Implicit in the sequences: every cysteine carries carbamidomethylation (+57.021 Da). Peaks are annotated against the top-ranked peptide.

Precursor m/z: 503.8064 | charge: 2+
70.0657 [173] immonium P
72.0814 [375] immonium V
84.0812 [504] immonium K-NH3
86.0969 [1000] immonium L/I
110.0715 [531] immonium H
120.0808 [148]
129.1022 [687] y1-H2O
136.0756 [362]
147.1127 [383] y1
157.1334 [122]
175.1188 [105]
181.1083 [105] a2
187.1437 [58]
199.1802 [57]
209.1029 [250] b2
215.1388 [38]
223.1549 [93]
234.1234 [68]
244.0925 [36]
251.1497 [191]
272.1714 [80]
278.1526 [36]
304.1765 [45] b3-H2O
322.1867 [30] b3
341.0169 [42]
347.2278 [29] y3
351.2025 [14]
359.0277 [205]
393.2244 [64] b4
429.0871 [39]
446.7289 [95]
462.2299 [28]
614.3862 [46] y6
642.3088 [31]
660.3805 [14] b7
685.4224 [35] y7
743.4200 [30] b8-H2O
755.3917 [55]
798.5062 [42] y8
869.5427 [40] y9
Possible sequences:
* HALAPVATVK (confidence 99%)
Chemical formula: C46H79N13O12
Monoisotopic mass: 1005.5971 Da
Mass error: +1.1 ppm
Intensity explained: 70%
Backbone bonds with an ion: 6 of 9
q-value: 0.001
Observed mass: 1005.598 Da
Termini: one end was not made by the enzyme

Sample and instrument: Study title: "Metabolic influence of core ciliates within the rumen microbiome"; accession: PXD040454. The sample originates from Capra hircus. The digesting enzyme was trypsin. The mass spectrometer was Q Exactive HF.